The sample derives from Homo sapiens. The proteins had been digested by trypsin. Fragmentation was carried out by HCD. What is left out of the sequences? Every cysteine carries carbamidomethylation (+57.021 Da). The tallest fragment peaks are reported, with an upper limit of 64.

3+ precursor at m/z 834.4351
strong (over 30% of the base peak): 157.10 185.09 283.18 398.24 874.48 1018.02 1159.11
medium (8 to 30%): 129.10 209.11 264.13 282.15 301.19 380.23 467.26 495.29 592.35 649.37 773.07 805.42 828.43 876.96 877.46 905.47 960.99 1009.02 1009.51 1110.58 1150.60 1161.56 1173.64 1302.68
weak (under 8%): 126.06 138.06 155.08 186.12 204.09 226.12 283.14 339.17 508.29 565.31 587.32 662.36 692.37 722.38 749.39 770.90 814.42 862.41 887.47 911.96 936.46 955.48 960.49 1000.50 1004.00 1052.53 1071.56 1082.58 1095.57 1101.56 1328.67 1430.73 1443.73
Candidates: {"SPPGKPQGPPQQEGNKPQGPPPPGK": "very high"}
Modified residues: none
Molecular formula: C110H173N33O34
Intensity explained: 91%
Protein's organism: Homo sapiens
Stretches of unproven order: P6-Q7, P10-Q11, G14-K16, P17-Q18, P23-K25
Assigned peaks: 301.19 -> y3 +PGK; 398.24 -> y4 +P; 495.29 -> y5 +P; 592.35 -> y6 +P; 649.37 -> y7 +G; 874.48 -> y9 +PQ; 1173.64 -> y12 +GNK; 587.32 -> y12++; 1302.68 -> y13 +E; 1430.73 -> y14 +Q; 828.43 -> y16++ +PQ; 876.96 -> y17++ +P; 905.47 -> y18++ +G; 1018.02 -> y20++ +PQ; 1110.58 -> y22++ +GK; 1159.11 -> y23++ +P; 773.07 -> y23+++; 805.42 -> y24+++ +P; 185.09 -> b2 +SP; 282.15 -> b3 +P; 339.17 -> b4 +G; 467.26 -> b5 +K; 692.37 -> b7 +PQ; 749.39 -> b8 +G; 1071.56 -> b11 +PPQ; 1328.67 -> b13 +QE; 814.42 -> b16++ +GNK; 955.48 -> b19++ +PQG; 1004.00 -> b20++ +P; 1052.53 -> b21++ +P; 129.10 -> y1-H2O; 186.12 -> y2-H2O; 283.18 -> y3-H2O; 380.23 -> y4-H2O; 770.90 -> y15-H2O++; 960.49 -> y19-H2O++; 960.99 -> y19-NH3++; 1009.02 -> y20-H2O++; 1009.51 -> y20-NH3++; 1101.56 -> y22-H2O++; 1150.60 -> y23-NH3++; 264.13 -> b3-H2O; 157.10 -> a2; 155.08 -> internal PG; 226.12 -> internal PQ; 283.14 -> internal PQG; 508.29 -> internal PGKPQ; 565.31 -> internal PGKPQG; 877.46 -> y17++ iso1